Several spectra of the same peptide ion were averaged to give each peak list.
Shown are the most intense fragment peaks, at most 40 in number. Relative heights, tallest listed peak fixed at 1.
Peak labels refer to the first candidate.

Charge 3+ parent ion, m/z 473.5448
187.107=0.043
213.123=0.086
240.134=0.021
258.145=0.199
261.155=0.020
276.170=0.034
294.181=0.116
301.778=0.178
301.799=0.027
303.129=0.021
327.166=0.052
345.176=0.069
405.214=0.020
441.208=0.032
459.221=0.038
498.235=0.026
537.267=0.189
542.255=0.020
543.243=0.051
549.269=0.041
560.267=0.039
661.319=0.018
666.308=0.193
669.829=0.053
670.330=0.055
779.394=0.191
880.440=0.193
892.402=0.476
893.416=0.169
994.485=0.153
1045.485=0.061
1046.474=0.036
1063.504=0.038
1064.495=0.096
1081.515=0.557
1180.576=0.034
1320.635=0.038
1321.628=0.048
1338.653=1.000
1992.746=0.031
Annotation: 294.181 [y2 +FK] | 537.267 [y4 +NE] | 666.308 [y5 +E] | 779.394 [y6 +L] | 880.440 [y7 +T] | 994.485 [y8 +N] | 1081.515 [y9 +S] | 1180.576 [y10 +V] | 276.170 [y2-H2O] | 405.214 [y3-H2O] | 1063.504 [y9-H2O] | 1064.495 [y9-NH3] | 240.134 [b3-H3PO4] | 327.166 [b4-H3PO4] | 441.208 [b5-H3PO4] | 542.255 [b6-H3PO4] | 303.129 [SNT internal]
Potential peptides: {"T(+79.97)GVSNTLENEFK": 0.90, "TGVSNT(+79.97)LENEFK": 0.05}
The site of the modification is ambiguous.
Modifications: phosphorylation on T1; Elemental formula: C57H92N15O25P; Theoretical neutral mass: 1417.6126 Da; Intensity explained: 41%; Bond coverage: 8 of 11

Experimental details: Organism of origin: Escherichia coli. The experiment used HCD for fragmentation.